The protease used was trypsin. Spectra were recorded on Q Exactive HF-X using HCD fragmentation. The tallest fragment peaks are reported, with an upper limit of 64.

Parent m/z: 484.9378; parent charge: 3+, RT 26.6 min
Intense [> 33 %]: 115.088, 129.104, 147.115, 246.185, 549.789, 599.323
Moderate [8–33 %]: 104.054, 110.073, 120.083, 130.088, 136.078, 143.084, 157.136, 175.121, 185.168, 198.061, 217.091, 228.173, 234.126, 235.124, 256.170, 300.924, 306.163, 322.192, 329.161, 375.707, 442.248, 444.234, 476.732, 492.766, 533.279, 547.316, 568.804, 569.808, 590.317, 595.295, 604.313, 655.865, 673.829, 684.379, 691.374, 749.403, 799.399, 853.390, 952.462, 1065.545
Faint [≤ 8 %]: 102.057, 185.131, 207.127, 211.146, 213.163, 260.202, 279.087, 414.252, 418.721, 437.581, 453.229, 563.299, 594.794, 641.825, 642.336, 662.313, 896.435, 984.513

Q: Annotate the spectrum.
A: 147.115 [y1 +K]; 246.185 [y2 +V]; 547.316 [y5 +SVD]; 684.379 [y6 +H]; 799.399 [y7 +D]; 492.766 [y8²⁺ +K[+57.0215]]; 549.789 [y9²⁺ +N]; 599.323 [y10²⁺ +V]; 655.865 [y11²⁺ +I]; 437.581 [y11³⁺]; 143.084 [b2 +AA]; 256.170 [b3 +I]; 604.313 [b11²⁺]; 129.104 [y1-H2O]; 130.088 [y1-NH3]; 590.317 [y10-H2O²⁺]; 115.088 [a2]; 228.173 [a3]; 157.136 [int. AI-CO]; 185.131 [int. AI]; 185.168 [int. IV-CO]; 213.163 [int. IV]; 110.073 [Imm-H]

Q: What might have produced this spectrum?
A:
* AAIVNK[+57.0215]DHSVDVK: 0.85